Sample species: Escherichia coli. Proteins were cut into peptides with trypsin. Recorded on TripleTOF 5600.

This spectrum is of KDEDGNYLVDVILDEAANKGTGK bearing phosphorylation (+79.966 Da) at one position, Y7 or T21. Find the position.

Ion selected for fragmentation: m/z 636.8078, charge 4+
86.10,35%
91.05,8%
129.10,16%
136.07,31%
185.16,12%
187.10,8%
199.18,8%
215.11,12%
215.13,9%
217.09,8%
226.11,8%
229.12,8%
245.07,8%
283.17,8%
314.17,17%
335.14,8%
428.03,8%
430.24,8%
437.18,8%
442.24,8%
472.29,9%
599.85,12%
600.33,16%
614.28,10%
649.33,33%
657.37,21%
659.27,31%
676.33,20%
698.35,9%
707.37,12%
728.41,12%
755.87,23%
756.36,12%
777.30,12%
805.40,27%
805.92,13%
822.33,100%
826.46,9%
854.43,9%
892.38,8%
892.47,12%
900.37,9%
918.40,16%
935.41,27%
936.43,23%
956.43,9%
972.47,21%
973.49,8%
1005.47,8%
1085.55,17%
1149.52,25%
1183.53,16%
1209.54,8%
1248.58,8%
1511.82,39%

The assignment to T21 agrees with y15 2+ at 805.40, b7 at 822.33 and b10 at 1149.52, while the assignment to Y7 does not. The modification sits at T21, so the peptide is KDEDGNYLVDVILDEAANKGT[+79.9663]GK.

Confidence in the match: 99%
Ions assigned: 86.10 = immonium L/I, 187.10 = y2-NH3, 215.11 = VD internal, 226.11 = b2-H2O, 314.17 = VDV internal, 335.14 = GNY internal, 472.29 = y5-H3PO4, 657.37 = y7-H3PO4, 659.27 = b6, 698.35 = y13 2+, 728.41 = y8-H3PO4, 755.87 = y14 2+, 805.40 = y15 2+, 822.33 = b7, 918.40 = b8-NH3, 935.41 = b8, 972.47 = y10-H3PO4, 1085.55 = y11-H3PO4, 1149.52 = b10, 1183.53 = y11, 1248.58 = b11, 1511.82 = y15-H3PO4